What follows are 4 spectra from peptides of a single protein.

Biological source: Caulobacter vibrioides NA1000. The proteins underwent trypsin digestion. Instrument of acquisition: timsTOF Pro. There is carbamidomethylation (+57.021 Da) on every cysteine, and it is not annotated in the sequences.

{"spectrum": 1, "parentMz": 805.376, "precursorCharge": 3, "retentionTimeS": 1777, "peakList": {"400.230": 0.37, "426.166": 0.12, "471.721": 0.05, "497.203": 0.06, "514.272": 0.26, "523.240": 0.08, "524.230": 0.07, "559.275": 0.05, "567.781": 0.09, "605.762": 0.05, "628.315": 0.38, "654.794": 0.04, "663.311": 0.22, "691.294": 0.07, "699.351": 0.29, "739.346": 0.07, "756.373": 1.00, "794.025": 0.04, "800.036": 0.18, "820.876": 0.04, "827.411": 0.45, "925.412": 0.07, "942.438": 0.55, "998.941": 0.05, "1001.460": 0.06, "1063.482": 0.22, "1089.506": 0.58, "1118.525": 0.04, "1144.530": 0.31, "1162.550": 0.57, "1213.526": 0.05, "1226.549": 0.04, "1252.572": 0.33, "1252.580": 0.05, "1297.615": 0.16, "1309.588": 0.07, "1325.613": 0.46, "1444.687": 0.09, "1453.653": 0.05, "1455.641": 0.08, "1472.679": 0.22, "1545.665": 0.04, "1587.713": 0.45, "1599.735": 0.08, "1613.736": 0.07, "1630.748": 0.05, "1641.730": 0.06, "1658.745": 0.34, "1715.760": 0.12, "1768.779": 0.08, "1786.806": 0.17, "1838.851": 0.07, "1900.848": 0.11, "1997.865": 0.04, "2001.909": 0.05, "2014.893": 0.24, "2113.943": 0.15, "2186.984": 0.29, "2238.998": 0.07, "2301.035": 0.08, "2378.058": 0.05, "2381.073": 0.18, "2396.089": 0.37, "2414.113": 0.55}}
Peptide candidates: {"LNANYDRDTVYFDAGANNPQR": 0.99}
Ion assignments:
y(3)+: 400.23
y(4)+: 514.27
y(5)+: 628.32
y(6)+: 699.35
y(7)+: 756.37
y(8)+: 827.41
y(9)+: 942.44
y(9)++: 471.72
y(10)+: 1089.51
y(11)+: 1252.57
y(16)+: 1838.85
y(17)+: 2001.91
y(17)++: 1001.46
y(19)+: 2186.98
y(20)+: 2301.04
b(9)+: 1063.48
b(10)+: 1162.55
b(11)+: 1325.61
b(11)++: 663.31
b(12)+: 1472.68
b(13)+: 1587.71
b(14)+: 1658.75
b(15)+: 1715.76
b(16)+: 1786.81
b(17)+: 1900.85
b(18)+: 2014.89
y(7)-NH3+: 739.35
y(9)-NH3+: 925.41
b(9)-H2O++: 523.24
b(10)-H2O+: 1144.53
b(11)-NH3++: 654.79
b(12)-NH3+: 1455.64
b(14)-NH3+: 1641.73
b(14)-H2O++: 820.88
b(16)-H2O+: 1768.78
b(18)-NH3+: 1997.87
b(18)-H2O++: 998.94
a(11)+: 1297.62
a(12)+: 1444.69
a(14)+: 1630.75
precursor+: 2414.11
internal-YFD: 426.17
internal-YFDA: 497.20

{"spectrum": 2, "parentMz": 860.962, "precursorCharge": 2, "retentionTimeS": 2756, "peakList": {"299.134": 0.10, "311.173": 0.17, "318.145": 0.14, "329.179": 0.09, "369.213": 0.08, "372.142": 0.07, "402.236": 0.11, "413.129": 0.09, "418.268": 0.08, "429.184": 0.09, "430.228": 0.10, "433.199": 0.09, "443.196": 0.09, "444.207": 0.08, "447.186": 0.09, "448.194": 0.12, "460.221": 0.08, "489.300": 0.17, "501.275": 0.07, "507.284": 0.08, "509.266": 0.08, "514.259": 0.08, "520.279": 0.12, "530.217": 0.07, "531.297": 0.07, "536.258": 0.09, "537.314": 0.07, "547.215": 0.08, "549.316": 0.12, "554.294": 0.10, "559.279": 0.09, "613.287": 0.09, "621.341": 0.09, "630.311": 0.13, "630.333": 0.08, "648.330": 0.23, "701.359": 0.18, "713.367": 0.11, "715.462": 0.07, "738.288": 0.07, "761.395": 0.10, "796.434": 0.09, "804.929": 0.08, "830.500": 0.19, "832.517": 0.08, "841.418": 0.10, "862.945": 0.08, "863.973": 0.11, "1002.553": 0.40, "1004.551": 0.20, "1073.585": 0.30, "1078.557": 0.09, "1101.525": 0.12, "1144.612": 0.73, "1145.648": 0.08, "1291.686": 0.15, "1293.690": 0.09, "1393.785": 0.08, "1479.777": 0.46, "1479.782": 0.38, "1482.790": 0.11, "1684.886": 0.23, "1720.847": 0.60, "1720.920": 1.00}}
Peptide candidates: {"LQSTFAAGDDILALSAK": 0.99}
Ion assignments:
y(4)+: 418.27
y(5)+: 489.30
y(7)+: 715.46
y(8)+: 830.50
y(10)+: 1002.55
y(11)+: 1073.59
y(12)+: 1144.61
y(13)+: 1291.69
y(15)+: 1479.78
b(3)+: 329.18
b(4)+: 430.23
b(6)+: 648.33
b(3)-H2O+: 311.17
b(5)-H2O+: 559.28
b(6)-H2O+: 630.33
b(7)-H2O+: 701.36
b(11)-H2O+: 1101.53
a(4)+: 402.24

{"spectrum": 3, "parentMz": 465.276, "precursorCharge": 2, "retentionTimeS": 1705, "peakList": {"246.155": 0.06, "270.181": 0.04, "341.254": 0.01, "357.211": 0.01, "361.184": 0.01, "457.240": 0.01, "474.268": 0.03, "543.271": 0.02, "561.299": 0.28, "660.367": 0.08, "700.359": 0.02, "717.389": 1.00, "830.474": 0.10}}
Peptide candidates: {"VIGVSIDAR": 0.99}
Ion assignments:
y(2)+: 246.16
y(3)+: 361.18
y(4)+: 474.27
y(5)+: 561.30
y(6)+: 660.37
y(7)+: 717.39
y(8)+: 830.47
b(3)+: 270.18
y(4)-NH3+: 457.24
y(7)-NH3+: 700.36
internal-IGVS: 357.21

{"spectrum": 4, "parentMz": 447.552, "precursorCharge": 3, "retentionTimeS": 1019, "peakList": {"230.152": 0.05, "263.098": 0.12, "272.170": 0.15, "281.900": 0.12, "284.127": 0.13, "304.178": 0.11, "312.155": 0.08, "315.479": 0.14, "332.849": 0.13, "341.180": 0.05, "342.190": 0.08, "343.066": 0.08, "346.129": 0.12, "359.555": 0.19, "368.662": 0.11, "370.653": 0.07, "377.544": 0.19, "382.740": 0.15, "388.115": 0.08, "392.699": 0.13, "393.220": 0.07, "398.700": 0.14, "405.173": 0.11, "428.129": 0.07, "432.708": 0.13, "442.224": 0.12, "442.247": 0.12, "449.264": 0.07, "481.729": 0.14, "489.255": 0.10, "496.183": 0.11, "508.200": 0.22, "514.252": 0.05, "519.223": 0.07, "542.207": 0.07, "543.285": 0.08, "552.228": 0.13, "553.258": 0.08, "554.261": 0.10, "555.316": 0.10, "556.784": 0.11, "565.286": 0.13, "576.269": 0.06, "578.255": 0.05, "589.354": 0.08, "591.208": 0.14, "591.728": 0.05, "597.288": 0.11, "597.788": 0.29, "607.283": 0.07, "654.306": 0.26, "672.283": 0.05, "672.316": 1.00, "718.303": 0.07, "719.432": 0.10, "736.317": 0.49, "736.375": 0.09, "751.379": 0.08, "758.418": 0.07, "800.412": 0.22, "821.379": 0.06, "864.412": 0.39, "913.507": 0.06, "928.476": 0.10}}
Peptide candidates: {"FDTIKPSEEM(+15.99)K": 0.99}
Ion assignments:
y(4)+: 552.23
y(6)+: 736.32
y(6)++: 368.66
y(7)+: 864.41
y(7)++: 432.71
y(8)++: 489.26
y(10)++: 597.29
y(6)-CH4SO+: 672.32
y(6)-H2O+: 718.30
y(7)-CH4SO+: 800.41
y(10)-CH4SO++: 565.29

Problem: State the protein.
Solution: TonB-dependent receptor (CCNA_02048, A0A0H3C9P0).

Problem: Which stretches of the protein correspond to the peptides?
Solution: LQSTFAAGDDILALSAK (67-83), FDTIKPSEEMK (165-175), LNANYDRDTVYFDAGANNPQR (279-299), VIGVSIDAR (717-725).

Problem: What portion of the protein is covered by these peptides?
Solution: Residues covered: 58; residues in the protein: 726; coverage: 8%.